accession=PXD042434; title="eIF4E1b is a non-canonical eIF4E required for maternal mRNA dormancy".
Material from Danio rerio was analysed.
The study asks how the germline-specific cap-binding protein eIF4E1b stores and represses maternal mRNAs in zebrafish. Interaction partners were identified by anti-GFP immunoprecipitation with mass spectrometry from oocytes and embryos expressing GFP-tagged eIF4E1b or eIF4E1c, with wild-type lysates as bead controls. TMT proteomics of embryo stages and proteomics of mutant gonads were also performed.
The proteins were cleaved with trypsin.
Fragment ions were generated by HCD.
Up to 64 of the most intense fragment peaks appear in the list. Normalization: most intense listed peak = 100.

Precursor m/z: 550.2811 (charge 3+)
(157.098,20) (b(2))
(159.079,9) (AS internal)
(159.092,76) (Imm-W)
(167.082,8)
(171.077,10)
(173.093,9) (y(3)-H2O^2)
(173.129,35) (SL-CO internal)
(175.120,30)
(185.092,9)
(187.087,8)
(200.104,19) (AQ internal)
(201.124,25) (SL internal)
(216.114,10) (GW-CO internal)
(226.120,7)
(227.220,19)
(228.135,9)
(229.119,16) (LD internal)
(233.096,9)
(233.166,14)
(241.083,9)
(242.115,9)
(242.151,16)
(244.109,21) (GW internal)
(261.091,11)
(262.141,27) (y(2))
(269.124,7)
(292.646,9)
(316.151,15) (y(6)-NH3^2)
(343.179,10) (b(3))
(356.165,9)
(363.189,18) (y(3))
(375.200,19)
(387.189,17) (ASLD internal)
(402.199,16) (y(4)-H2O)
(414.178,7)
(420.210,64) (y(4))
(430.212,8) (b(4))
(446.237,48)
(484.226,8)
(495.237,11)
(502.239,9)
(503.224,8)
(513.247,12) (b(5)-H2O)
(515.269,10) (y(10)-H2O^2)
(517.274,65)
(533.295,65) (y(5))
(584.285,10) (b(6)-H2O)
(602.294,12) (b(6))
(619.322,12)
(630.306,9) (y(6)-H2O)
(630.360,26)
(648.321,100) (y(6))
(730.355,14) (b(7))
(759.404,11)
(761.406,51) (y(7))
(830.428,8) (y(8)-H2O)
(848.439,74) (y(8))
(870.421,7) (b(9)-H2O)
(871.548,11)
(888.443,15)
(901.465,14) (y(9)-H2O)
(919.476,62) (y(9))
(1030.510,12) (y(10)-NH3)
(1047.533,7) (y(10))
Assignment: VGWSTAQASLDLGTDK 0.99
Formula: C71H113N19O26; Monoisotopic mass: 1647.8104 Da; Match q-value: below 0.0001